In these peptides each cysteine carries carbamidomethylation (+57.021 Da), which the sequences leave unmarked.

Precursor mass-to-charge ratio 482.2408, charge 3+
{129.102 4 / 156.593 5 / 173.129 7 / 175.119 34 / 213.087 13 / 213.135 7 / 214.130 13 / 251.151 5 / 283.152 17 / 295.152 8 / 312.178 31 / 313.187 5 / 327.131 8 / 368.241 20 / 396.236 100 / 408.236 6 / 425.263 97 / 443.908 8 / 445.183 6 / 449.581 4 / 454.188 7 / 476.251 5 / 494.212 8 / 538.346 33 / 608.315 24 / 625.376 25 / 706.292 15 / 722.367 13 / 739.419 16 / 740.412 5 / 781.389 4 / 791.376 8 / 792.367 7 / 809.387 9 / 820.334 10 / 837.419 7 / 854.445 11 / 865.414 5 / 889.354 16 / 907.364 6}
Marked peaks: y2²⁺ (156.59), y1 (175.12), int(PD) (213.09), y3²⁺ (213.14), b2 (214.13), int(LH) (251.15), b3-H3PO4 (283.15), y2-NH3 (295.15), y2 (312.18), int(PDN) (327.13), b4-H3PO4 (396.24), y3-NH3 (408.24), y3 (425.26), b8-H2O²⁺ (445.18), precursor-H3PO4³⁺ (449.58), b8²⁺ (454.19), y8²⁺ (476.25), b4 (494.21), y4 (538.35), b6-H3PO4 (608.32), y5 (625.38), b6 (706.29), b7-H3PO4 (722.37), y6 (739.42), b8-H3PO4 (809.39), b7 (820.33), y7-NH3 (837.42), y7 (854.45), b8-H2O (889.35), b8 (907.36)
Putative peptide: RGS(+79.97)LPDNSILHR
Assignment confidence: confident, 99%
Modified residues: phosphorylation on S3
Chemical formula: C57H98N21O21P
Precursor error: +1.5 ppm
Share of listed intensity explained: 88%
Bond coverage: 9 of 11
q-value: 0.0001
Measured neutral mass: 1443.701 Da
Stretches of unproven order: R1-G2, S3-L4

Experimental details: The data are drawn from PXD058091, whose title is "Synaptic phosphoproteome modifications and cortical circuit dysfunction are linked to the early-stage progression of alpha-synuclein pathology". Organism of origin: Mus musculus. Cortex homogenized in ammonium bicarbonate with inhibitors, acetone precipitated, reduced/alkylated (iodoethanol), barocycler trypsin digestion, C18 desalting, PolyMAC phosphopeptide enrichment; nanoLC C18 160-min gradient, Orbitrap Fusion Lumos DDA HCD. The proteins had been digested by trypsin. Peptides were fragmented with HCD and the spectra were recorded on Orbitrap Fusion Lumos.